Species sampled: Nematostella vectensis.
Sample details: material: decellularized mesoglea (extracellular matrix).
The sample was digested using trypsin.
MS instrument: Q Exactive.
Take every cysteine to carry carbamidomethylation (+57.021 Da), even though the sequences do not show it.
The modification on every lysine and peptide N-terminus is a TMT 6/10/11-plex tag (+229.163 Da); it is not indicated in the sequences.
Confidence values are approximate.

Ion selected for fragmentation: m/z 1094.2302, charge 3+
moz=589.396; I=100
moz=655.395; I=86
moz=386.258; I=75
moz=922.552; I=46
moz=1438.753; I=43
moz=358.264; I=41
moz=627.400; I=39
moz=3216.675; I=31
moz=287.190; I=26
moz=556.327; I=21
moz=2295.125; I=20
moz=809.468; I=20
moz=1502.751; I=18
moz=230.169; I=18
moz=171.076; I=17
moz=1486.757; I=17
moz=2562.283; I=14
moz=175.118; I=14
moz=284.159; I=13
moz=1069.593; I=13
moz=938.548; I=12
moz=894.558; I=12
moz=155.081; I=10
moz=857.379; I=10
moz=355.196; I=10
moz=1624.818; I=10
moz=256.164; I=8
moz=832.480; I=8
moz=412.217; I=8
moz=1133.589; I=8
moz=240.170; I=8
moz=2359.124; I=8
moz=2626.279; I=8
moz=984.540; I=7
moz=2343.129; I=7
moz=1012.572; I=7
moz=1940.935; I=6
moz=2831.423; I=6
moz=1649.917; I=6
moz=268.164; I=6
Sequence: GVP[+15.9949]GVPGIP[+15.9949]GLAGMQGEP[+15.9949]GAQGPM[+15.9949]GADGKR [20%]; else GVP[+15.9949]GVPGIP[+15.9949]GLAGMQGEP[+15.9949]GAQGP[+15.9949]MGADGKR [10%]
Neutral mass: 3279.669 Da
Marked peaks, assuming the first: 175.118 is y1, 589.396 is y3, 832.480 is y6, 1133.589 is y9, 1502.751 is y13, 2359.124 is y22, 2626.279 is y25, 287.190 is b1, 386.258 is b2, 556.327 is b4, 655.395 is b5, 809.468 is b7, 922.552 is b8, 1012.572 is y8-CH4SO, 1069.593 is y9-CH4SO, 1438.753 is y13-CH4SO, 1624.818 is y15-CH4SO, 1940.935 is y18-CH4SO, 2295.125 is y22-CH4SO, 2562.283 is y25-CH4SO, 2831.423 is y28-CH4SO, 358.264 is a2, 627.400 is a5, 894.558 is a8, 155.081 is int(PG), 171.076 is int(P[+15.9949]G), 268.164 is int(PGI), 284.159 is int(GIP[+15.9949]), 355.196 is int(P[+15.9949]GLA), 412.217 is int(P[+15.9949]GLAG), 230.169 is cleaved tag